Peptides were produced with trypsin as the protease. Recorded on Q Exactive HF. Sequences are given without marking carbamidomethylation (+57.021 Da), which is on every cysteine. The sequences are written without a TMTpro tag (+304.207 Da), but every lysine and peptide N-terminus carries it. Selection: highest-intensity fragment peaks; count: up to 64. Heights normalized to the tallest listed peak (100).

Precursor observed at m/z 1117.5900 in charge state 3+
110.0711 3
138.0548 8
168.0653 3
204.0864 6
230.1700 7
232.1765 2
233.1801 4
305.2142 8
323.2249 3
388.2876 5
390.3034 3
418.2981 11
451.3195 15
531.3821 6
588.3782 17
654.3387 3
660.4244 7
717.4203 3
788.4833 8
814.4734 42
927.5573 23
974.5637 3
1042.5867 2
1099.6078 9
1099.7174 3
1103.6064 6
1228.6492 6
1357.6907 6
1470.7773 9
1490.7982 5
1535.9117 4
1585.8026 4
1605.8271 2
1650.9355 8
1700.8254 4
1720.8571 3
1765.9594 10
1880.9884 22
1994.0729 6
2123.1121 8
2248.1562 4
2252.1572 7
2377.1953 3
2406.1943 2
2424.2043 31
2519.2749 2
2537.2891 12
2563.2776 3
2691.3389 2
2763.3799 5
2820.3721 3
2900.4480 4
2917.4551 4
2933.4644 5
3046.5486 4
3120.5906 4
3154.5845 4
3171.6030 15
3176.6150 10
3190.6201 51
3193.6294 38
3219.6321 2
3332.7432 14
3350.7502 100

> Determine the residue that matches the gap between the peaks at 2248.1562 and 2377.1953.
For a gap of 129.0391, the match is glutamate (E), with residue mass 129.0426.

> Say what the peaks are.
451.3195 -> y1; 588.3782 -> y2; 717.4203 -> y3; 814.4734 -> y4; 927.5573 -> y5; 1042.5867 -> y6; 1099.6078 -> y7; 1228.6492 -> y8; 1357.6907 -> y9; 1470.7773 -> y10; 1585.8026 -> y11; 1700.8254 -> y12; 2248.1562 -> y14; 2377.1953 -> y15; 2563.2776 -> y16; 2691.3389 -> y17; 2820.3721 -> y18; 2933.4644 -> y19; 418.2981 -> b1; 531.3821 -> b2; 660.4244 -> b3; 788.4833 -> b4; 974.5637 -> b5; 1103.6064 -> b6; 1535.9117 -> b7; 1650.9355 -> b8; 1765.9594 -> b9; 1880.9884 -> b10; 1994.0729 -> b11; 2123.1121 -> b12; 2252.1572 -> b13; 2424.2043 -> b15; 2537.2891 -> b16; 2763.3799 -> b18; 2900.4480 -> b19; 2406.1943 -> b15-18; 2519.2749 -> b16-18; 390.3034 -> a1; 3350.7502 -> p; 110.0711 -> Imm-H; 305.2142 -> whole tag

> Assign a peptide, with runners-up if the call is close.
- LLEQWEKDDDIEEGDLPEHK | 99%

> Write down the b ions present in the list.
b1, b2, b3, b4, b5, b6, b7, b8, b9, b10, b11, b12, b13, b15, b16, b18 and b19.